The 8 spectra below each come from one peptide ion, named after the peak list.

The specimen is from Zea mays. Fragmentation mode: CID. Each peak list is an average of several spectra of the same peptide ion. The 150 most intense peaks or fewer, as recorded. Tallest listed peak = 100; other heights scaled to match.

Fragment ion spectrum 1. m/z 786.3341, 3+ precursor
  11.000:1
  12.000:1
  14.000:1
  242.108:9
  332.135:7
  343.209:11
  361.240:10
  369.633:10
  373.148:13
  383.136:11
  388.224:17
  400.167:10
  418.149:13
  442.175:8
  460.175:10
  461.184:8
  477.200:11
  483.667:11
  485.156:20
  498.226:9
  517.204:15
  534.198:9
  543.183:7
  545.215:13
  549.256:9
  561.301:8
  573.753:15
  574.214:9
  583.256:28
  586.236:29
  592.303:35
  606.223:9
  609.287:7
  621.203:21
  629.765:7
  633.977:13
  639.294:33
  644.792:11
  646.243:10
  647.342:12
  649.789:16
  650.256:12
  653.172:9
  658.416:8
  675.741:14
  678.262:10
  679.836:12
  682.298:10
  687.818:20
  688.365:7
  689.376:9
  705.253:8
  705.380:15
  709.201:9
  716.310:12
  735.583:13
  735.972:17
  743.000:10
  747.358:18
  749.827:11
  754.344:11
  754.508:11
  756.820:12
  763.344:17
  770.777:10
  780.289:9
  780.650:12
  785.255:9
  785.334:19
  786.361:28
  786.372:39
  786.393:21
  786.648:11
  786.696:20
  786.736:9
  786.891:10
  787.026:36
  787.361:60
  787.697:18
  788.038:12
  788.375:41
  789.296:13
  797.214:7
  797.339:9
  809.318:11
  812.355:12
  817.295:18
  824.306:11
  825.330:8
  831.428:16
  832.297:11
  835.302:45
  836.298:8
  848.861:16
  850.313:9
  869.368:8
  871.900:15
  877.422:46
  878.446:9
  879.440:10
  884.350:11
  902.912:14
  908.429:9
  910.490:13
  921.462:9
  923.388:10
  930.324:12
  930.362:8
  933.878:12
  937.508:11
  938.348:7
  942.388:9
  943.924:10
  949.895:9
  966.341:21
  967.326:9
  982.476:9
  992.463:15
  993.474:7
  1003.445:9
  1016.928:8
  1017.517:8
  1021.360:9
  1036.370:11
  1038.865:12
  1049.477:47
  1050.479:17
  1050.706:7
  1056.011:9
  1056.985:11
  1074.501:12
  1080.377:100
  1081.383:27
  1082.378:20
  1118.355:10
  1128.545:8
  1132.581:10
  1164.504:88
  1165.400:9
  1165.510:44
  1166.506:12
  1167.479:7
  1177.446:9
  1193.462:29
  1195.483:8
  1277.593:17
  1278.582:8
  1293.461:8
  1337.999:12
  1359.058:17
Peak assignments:
361.240 → y3+
442.175 → b4-H2O+
460.175 → b4+
517.204 → b5+
573.753 → y11-H2O++
586.236 → b6-H2O+
592.303 → y5+
639.294 → y12++
687.818 → y13-NH3++
688.365 → y6-NH3+
705.380 → y6+
780.650 → parent-NH3+++
797.339 → y15++
817.295 → b8-H2O+
835.302 → b8+
836.298 → b8+ iso1
877.422 → y8+
938.348 → a9+
966.341 → b9+
992.463 → y9+
993.474 → y9+ iso1
1049.477 → y10+
1050.479 → y10+ iso1
1080.377 → b10+
1081.383 → b10+ iso1
1082.378 → b10+ iso2
1164.504 → y11+
1165.510 → y11+ iso1
1166.506 → y11+ iso2
1193.462 → b11+
1277.593 → y12+
1278.582 → y12+ iso1
Interpretation: EGIC[Carbamidomethyl]GSC[Carbamidomethyl]AMNIDGDN[Deamidated]GLAC[Carbamidomethyl]LTK
Reliability: 0.99
Next best: nothing close
Molecular formula: C92H153N27O37S4; Calculated mass: 2355.9804 Da; Intensity explained: 36%; Backbone bonds with an ion: 13 of 21

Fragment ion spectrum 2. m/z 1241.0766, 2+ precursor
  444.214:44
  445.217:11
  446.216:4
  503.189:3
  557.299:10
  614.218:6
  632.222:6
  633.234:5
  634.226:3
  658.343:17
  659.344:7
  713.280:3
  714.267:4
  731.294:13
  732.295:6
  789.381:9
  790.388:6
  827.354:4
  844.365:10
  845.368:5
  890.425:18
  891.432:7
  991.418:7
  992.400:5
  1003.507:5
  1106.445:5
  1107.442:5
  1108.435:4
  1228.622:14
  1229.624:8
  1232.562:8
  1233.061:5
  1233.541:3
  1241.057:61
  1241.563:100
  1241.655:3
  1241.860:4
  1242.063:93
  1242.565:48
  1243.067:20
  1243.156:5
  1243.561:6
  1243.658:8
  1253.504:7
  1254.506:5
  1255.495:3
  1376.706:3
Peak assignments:
444.214 → y4+
445.217 → y4+ iso1
446.216 → y4+ iso2
503.189 → b5+
557.299 → y5+
614.218 → b6-H2O+
632.222 → b6+
658.343 → y6+
659.344 → y6+ iso1
713.280 → b7-H2O+
714.267 → b7-NH3+
731.294 → b7+
732.295 → b7+ iso1
789.381 → y7+
790.388 → y7+ iso1
827.354 → b8-NH3+
844.365 → b8+
845.368 → b8+ iso1
890.425 → y8+
891.432 → y8+ iso1
991.418 → b9+
1003.507 → y9+
1106.445 → b10+
1107.442 → b10+ iso1
1108.435 → b10+ iso2
1228.622 → y11+
1229.624 → y11+ iso1
1232.562 → parent-NH3++
1233.061 → parent-NH3++ iso1
1241.057 → parent++
1241.563 → parent++ iso1
1242.063 → parent++ iso2
1242.565 → parent++ iso3
1253.504 → b11+
1254.506 → b11+ iso1
1255.495 → b11+ iso2
Interpretation: GNEMAEVLM[Oxidation]DFPQLTMTLPDGR
Reliability: 0.99
Next best: nothing close
Molecular formula: C105H169N27O36S3; Calculated mass: 2480.1386 Da; Intensity explained: 90%; Backbone bonds with an ion: 13 of 21; Source protein: V-type proton ATPase catalytic subunit A (P49087); Taxon: Zea mays

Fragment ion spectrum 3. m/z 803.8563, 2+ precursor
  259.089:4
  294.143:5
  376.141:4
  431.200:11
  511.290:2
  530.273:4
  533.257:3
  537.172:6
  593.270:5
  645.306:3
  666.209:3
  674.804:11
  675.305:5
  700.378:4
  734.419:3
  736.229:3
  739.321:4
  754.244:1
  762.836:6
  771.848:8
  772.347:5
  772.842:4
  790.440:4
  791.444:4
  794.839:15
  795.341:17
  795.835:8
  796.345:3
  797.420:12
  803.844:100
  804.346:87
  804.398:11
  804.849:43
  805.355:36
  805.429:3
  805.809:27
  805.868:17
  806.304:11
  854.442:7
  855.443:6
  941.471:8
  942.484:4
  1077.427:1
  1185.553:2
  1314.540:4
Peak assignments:
259.089 → b2+
294.143 → y2+
431.200 → y3+
530.273 → y4+
537.172 → b4+
593.270 → y11++
666.209 → b5+
674.804 → y12++
675.305 → y12++ iso1
700.378 → y6+
739.321 → y13++
771.848 → parent-CH4SO++
772.347 → parent-CH4SO++ iso1
772.842 → parent-CH4SO++ iso2
790.440 → y8-CH4SO+
794.839 → parent-H2O++
795.341 → parent-NH3++
795.835 → parent-NH3++ iso1
796.345 → parent-NH3++ iso2
797.420 → y7+
803.844 → parent++
804.346 → parent++ iso1
804.849 → parent++ iso2
805.355 → parent++ iso3
854.442 → y8+
855.443 → y8+ iso1
941.471 → y9+
942.484 → y9+ iso1
1077.427 → b10+
1185.553 → y11+
Interpretation: EEYDESGPGIVHM[Oxidation]K
Reliability: 0.99
Next best: nothing close
Molecular formula: C68H103N17O26S; Calculated mass: 1605.6981 Da; Intensity explained: 81%; Backbone bonds with an ion: 11 of 13

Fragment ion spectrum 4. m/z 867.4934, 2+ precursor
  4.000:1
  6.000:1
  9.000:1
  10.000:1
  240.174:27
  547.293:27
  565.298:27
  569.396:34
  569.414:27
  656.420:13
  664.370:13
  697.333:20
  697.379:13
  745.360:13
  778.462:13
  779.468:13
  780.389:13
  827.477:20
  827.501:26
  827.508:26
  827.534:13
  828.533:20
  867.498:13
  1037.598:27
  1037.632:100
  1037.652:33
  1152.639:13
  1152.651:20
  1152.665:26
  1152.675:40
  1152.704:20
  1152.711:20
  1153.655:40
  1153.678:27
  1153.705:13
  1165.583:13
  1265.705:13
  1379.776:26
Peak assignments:
240.174 → a3+
565.298 → b6-NH3+
569.396 → y5+
656.420 → y6+
697.333 → b7+
827.501 → y8+
1037.632 → y10+
1152.665 → y11+
1165.583 → b12+
1265.705 → y12+
1379.776 → y13+
Interpretation: GPISNIDPIGNSPVIIK
Reliability: 0.90
Next best: nothing close
Molecular formula: C78H132N20O24; Calculated mass: 1732.9723 Da; Intensity explained: 41%; Backbone bonds with an ion: 7 of 16

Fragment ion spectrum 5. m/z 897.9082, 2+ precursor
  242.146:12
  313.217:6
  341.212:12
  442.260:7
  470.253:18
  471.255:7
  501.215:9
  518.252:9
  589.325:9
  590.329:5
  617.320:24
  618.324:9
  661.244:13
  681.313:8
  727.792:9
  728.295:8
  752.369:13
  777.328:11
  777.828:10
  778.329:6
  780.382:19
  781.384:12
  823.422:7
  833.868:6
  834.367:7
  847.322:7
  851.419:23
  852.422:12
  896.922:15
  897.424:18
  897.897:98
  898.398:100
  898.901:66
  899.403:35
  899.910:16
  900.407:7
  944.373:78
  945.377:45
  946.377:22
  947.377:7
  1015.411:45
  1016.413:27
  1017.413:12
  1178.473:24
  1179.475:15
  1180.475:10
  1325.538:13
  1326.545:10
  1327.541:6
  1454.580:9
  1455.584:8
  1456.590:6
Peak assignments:
242.146 → b3+
313.217 → a4+
341.212 → b4+
442.260 → a5+
470.253 → b5+
471.255 → b5+ iso1
501.215 → y4+
589.325 → a6+
590.329 → a6+ iso1
617.320 → b6+
618.324 → b6+ iso1
661.244 → y5+
727.792 → y11++
728.295 → y11++ iso1
777.328 → y12++
777.828 → y12++ iso1
778.329 → y12++ iso2
780.382 → b7+
781.384 → b7+ iso1
823.422 → a8+
833.868 → y13++
834.367 → y13++ iso1
847.322 → y6+
851.419 → b8+
852.422 → b8+ iso1
897.897 → parent++
898.398 → parent++ iso1
898.901 → parent++ iso2
899.403 → parent++ iso3
944.373 → y7+
945.377 → y7+ iso1
946.377 → y7+ iso2
947.377 → y7+ iso3
1015.411 → y8+
1016.413 → y8+ iso1
1017.413 → y8+ iso2
1178.473 → y9+
1179.475 → y9+ iso1
1180.475 → y9+ iso2
1325.538 → y10+
1326.545 → y10+ iso1
1327.541 → y10+ iso2
1454.580 → y11+
1455.584 → y11+ iso1
1456.590 → y11+ iso2
Interpretation: GALVEFYAPWC[Carbamidomethyl]GHC[Carbamidomethyl]K
Reliability: 0.99
Next best: nothing close
Molecular formula: C82H115N21O21S2; Calculated mass: 1793.8018 Da; Intensity explained: 91%; Backbone bonds with an ion: 10 of 14

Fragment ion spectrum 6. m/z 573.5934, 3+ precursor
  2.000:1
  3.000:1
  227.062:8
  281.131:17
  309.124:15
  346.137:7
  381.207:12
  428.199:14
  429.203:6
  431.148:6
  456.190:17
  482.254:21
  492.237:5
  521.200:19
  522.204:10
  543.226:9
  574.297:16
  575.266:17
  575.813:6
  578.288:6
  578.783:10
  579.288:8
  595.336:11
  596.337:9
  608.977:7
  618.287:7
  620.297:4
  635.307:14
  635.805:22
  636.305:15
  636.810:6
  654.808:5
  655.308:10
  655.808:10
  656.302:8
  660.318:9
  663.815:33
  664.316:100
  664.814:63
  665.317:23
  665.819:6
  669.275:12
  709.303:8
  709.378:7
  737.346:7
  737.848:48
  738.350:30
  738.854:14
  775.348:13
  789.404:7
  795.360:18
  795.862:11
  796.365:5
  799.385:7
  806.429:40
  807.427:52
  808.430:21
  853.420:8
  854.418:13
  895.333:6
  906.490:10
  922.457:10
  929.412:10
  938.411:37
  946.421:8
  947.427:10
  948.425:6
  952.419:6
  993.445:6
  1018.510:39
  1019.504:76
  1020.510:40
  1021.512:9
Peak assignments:
227.062 → b2-H2O+
309.124 → internal GGGH
381.207 → y3+
431.148 → b4-H2O+
482.254 → y4+
492.237 → y14+++
578.783 → y10++
579.288 → y10++ iso1
595.336 → y5+
635.805 → y12++
636.305 → y12++ iso1
636.810 → y12++ iso2
655.308 → y13-H2O++
655.808 → y13-H2O++ iso1
656.302 → y13-H2O++ iso2
664.316 → y13++
664.814 → y13++ iso1
665.317 → y13++ iso2
665.819 → y13++ iso3
737.848 → y14++
738.350 → y14++ iso1
738.854 → y14++ iso2
789.404 → y7-H2O+
795.360 → y15++
795.862 → y15++ iso1
796.365 → y15++ iso2
807.427 → y7+
808.430 → y7+ iso1
922.457 → y8+
1019.504 → y9+
1020.510 → y9+ iso1
1021.512 → y9+ iso2
Interpretation: EDFGGGHPDPN[Deamidated]LTYAK
Reliability: 0.99
Next best: nothing close
Molecular formula: C76H107N19O27; Calculated mass: 1717.7584 Da; Intensity explained: 59%; Backbone bonds with an ion: 11 of 15

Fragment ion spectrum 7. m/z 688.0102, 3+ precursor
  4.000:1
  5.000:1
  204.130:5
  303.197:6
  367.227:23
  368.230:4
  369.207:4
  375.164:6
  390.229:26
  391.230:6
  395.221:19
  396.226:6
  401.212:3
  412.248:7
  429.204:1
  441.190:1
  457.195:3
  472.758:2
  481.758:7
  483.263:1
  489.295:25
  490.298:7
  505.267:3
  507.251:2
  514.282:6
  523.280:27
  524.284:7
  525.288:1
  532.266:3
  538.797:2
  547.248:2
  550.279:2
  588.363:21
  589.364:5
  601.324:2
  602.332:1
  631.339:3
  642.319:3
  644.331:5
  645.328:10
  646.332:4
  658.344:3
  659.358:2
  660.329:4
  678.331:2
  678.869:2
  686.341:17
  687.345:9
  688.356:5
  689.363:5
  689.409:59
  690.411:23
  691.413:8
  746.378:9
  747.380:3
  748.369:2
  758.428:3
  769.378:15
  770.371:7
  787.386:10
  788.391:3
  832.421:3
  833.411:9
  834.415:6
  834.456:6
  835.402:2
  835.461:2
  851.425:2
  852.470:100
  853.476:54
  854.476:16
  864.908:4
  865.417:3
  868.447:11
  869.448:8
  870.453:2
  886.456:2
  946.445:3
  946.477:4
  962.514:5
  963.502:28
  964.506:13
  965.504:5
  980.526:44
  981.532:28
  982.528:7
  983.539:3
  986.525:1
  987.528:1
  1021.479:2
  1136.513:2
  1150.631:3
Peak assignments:
401.212 → y3+
514.282 → y4+
601.324 → b6+
602.332 → b6+ iso1
645.328 → y5+
646.332 → y5+ iso1
746.378 → y6+
747.380 → y6+ iso1
833.411 → y7+
834.415 → y7+ iso1
864.908 → y16++
865.417 → y16++ iso1
946.445 → y17++
1021.479 → y9+
1136.513 → y10+
Interpretation: GIYPAVDPLDSTSTMLQ[Deamidated]PR
Reliability: 0.90
Next best: nothing close
Molecular formula: C90H144N22O31S; Calculated mass: 2061.0089 Da; Intensity explained: 8%; Backbone bonds with an ion: 10 of 18; Source protein: ATP synthase subunit beta, chloroplastic (atpB, P00827); Taxon: Zea mays

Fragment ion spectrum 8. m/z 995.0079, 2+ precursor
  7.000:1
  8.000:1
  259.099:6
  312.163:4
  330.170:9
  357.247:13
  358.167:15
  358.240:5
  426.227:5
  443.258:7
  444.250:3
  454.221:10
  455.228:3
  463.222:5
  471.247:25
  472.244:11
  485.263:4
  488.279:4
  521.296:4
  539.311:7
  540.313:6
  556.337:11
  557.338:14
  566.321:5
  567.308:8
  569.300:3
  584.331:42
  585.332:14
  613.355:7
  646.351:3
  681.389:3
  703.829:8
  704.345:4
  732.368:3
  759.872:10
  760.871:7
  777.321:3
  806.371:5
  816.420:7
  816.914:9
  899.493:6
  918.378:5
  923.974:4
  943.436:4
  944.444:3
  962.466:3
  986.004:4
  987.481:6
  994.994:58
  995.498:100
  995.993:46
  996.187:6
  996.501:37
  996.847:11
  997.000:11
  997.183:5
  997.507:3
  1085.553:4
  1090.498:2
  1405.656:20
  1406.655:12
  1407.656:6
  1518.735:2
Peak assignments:
259.099 → b3+
330.170 → a4+
357.247 → y3+
358.167 → b4+
443.258 → a5+
454.221 → b5-NH3+
455.228 → b5-NH3+ iso1
463.222 → internal PFAF
471.247 → b5+
472.244 → b5+ iso1
488.279 → y4+
556.337 → a6+
566.321 → b6-H2O+
567.308 → b6-NH3+
584.331 → b6+
585.332 → b6+ iso1
646.351 → y6+
681.389 → b7+
759.872 → y13++
806.371 → y7+
816.420 → y14++
816.914 → y14++ iso1
899.493 → b9+
943.436 → y8+
944.444 → y8+ iso1
986.004 → parent-H2O++
994.994 → parent++
995.498 → parent++ iso1
995.993 → parent++ iso2
996.501 → parent++ iso3
1090.498 → y9+
1405.656 → y12+
1406.655 → y12+ iso1
1407.656 → y12+ iso2
1518.735 → y13+
Interpretation: GSNVLLPFAFHC[Carbamidomethyl]TGMPIK
Reliability: 0.99
Next best: nothing close
Molecular formula: C91H141N23O23S2; Calculated mass: 1988.0012 Da; Intensity explained: 79%; Backbone bonds with an ion: 11 of 17